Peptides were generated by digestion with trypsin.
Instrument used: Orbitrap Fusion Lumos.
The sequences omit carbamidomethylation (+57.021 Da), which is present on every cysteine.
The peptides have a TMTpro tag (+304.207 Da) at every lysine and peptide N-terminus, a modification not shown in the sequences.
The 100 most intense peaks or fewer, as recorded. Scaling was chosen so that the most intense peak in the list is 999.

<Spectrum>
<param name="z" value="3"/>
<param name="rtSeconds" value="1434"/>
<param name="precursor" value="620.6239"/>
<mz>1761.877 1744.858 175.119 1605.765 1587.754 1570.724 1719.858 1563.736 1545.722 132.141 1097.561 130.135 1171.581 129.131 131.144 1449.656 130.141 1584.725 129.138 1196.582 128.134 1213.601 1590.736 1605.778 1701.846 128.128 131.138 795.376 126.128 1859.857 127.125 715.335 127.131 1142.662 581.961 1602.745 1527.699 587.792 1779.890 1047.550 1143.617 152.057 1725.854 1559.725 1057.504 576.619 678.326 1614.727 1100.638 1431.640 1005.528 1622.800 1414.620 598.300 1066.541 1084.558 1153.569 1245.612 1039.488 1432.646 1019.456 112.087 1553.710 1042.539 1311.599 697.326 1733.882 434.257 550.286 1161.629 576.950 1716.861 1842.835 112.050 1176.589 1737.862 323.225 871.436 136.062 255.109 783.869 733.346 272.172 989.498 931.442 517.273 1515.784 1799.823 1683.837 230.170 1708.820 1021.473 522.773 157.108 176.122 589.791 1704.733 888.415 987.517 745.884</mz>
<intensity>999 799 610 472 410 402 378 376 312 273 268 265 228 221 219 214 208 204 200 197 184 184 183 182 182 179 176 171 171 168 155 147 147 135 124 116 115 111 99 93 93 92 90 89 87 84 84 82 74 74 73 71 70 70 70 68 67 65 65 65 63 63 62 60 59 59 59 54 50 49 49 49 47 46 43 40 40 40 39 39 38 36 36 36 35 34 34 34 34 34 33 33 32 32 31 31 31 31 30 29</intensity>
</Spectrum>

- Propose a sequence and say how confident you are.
  EDEGRRES(+79.97)INDR
Probability correct: 99%
Could also be: none

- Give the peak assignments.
  112.087,imm R-NH3
126.128,reporter
127.125,reporter
127.131,reporter
128.128,reporter
128.134,reporter
129.131,reporter
129.138,reporter
130.135,reporter
130.141,reporter
131.138,reporter
131.144,reporter
132.141,reporter
157.108,y1-H2O
175.119,y1
176.122,y1 isotope
434.257,b1
517.273,y4
678.326,b3
715.335,y6-H3PO4
871.436,y7-H3PO4
1047.550,b6
1084.558,y9-H3PO4
1176.589,b7
1213.601,y10-H3PO4
1245.612,b8-H3PO4
1570.724,b10
1587.754,b11-H3PO4
1859.857,parent

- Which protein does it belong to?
  Tyrosine-protein kinase BAZ1B (Baz1b, Q9Z277), residues 182 to 193.